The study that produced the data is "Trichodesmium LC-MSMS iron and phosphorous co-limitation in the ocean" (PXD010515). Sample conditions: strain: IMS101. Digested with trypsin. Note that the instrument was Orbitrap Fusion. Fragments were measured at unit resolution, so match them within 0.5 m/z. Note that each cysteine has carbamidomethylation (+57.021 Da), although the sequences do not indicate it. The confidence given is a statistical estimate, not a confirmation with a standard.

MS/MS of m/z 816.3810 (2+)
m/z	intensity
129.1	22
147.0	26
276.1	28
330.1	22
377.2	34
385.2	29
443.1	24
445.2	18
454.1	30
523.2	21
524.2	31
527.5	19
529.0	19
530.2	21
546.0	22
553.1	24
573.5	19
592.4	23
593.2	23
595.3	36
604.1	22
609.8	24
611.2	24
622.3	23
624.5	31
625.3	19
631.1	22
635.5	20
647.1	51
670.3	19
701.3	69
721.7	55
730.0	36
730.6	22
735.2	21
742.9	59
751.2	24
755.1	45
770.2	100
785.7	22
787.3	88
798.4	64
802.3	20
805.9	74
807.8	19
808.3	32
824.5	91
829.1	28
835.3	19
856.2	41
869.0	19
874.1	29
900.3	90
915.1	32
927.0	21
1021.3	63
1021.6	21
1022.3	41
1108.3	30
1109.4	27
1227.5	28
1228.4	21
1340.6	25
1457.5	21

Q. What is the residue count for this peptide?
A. It contains 14 residues.

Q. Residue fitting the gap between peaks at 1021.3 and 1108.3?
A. The gap amounts to 87.0; the matching residue is serine (S) at residue mass 87.0.

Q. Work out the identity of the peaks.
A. {"a(1) or y(1)-H2O": 129.1, "y(1)": 147.0, "y(2)": 276.1, "y(3)": 377.2, "b(3)": 385.2, "y(4)": 524.2, "b(4)-H2O": 530.2, "y(5)-H2O": 593.2, "y(5)": 611.2, "y(11) 2+": 624.5, "parent-NH3 2+": 808.3, "b(7)": 835.3, "b(9)": 1021.3, "b(10)": 1108.3, "y(13)-H2O or a(13)": 1457.5}

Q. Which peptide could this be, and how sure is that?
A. RLDYGETADSFTEK
Probability correct: 0.99